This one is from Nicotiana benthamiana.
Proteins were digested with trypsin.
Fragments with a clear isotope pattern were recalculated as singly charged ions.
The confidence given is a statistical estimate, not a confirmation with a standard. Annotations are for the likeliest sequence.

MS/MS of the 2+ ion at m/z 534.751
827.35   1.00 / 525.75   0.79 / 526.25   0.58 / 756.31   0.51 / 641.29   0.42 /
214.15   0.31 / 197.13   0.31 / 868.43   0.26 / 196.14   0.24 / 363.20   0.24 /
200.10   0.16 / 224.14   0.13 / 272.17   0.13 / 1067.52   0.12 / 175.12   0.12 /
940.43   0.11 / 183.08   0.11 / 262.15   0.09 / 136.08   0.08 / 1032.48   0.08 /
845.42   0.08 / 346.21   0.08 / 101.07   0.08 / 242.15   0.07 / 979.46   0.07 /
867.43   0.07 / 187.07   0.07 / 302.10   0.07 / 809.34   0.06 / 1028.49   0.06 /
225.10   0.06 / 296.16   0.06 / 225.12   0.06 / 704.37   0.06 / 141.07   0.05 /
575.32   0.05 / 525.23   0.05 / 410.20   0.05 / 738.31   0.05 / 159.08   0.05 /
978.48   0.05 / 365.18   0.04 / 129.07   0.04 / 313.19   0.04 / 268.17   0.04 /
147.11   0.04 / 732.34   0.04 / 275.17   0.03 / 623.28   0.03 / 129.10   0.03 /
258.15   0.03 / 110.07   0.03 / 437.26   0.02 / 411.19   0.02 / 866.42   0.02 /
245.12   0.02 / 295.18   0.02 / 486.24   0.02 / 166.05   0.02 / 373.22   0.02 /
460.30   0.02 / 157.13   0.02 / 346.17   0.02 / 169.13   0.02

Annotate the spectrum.
- y1 +R, 175.12
- y2 +S, 262.15
- y3 +T, 363.20
- y5 +DY, 641.29
- y6 +D, 756.31
- y7 +A, 827.35
- y8 +L, 940.43
- b2 +QL, 242.15
- b3 +A, 313.19
- y2-NH3, 245.12
- y3-NH3, 346.17
- y5-H2O, 623.28
- y6-H2O, 738.31
- y7-H2O, 809.34
- b2-H2O, 224.14
- b2-NH3, 225.12
- b3-H2O, 295.18
- b3-NH3, 296.16
- b4-H2O, 410.20
- b4-NH3, 411.19
- b5-H2O, 525.23
- a1, 101.07
- a2, 214.15
- precursor-H2O²⁺, 525.75
- int(AD-CO), 159.08
- int(AD), 187.07
- int(ADD), 302.10
- imm. Y, 136.08

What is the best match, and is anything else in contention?
QLADDYTSR (firm)

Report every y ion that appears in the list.
y1, y2, y3, y5, y6, y7 and y8.

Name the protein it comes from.
Guanylate-binding protein 5-like (LOC104248198, A0A1U7YF30, Nicotiana sylvestris), residues 556 to 564 (not unique: other genes encoding it, 2).

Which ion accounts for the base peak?
The peak at m/z 827.35 is the ion y7, which here means the last 7 residues (ADDYTSR), charge 1+.